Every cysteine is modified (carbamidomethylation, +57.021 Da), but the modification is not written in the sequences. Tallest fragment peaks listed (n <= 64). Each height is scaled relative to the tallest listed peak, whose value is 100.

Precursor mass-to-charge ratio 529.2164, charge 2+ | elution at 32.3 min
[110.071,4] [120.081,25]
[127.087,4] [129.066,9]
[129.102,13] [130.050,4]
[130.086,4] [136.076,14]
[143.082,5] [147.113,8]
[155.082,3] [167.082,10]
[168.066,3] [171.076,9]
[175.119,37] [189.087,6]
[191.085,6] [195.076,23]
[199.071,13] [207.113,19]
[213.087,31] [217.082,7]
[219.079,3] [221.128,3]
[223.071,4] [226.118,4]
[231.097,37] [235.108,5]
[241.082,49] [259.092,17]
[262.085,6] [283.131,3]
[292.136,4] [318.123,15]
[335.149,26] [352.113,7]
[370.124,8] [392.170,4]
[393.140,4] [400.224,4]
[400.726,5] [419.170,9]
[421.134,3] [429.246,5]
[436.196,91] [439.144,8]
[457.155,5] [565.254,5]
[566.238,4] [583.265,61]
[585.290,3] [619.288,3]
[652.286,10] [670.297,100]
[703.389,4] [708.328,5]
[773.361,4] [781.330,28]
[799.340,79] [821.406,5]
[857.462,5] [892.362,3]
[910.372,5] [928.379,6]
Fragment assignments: imm(F) (120.081); y1 (175.119); internal ES-CO (189.087); internal ES-H2O (199.071); internal SF-CO (207.113); internal ES (217.082); a2 (231.097); internal SF (235.108); b2-H2O (241.082); b2 (259.092); internal TC (262.085); y4-H2O^2+ (283.131); y4^2+ (292.136); y2-NH3 (318.123); y2 (335.149); b3-H2O (370.124); y3-NH3 (419.170); y3 (436.196); b4-H2O (457.155); y4-H2O (565.254); y4-NH3 (566.238); y4 (583.265); y5-H2O (652.286); y5 (670.297); y6-H2O (781.330); y6 (799.340); y7-H2O (910.372); y7 (928.379)
Assignment: EEESFTCR
Reliability: 99%
PTMs: only the fixed ones
Formula: C42H64N12O18S
Calculated mass: 1056.4182 Da
Mass error: +0.0 ppm
Cleavages seen: 7 of 7
Source protein: Cytosolic endo-beta-N-acetylglucosaminidase (ENGASE, Q8NFI3)
Protein positions: 593-600
Neutral mass: 1056.418 Da
Residues the ladder does not order: none

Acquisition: Taxon: Homo sapiens. Experimental condition: clinical group: histologically normal; time: adult; material: CD8+ T cells; extract: SDS-PAGE gel protein fractionation; method: gel fractionation, LTQ Orbitrap Elite; fraction: 10. Protein cleavage by trypsin. The spectra were recorded with HCD fragmentation.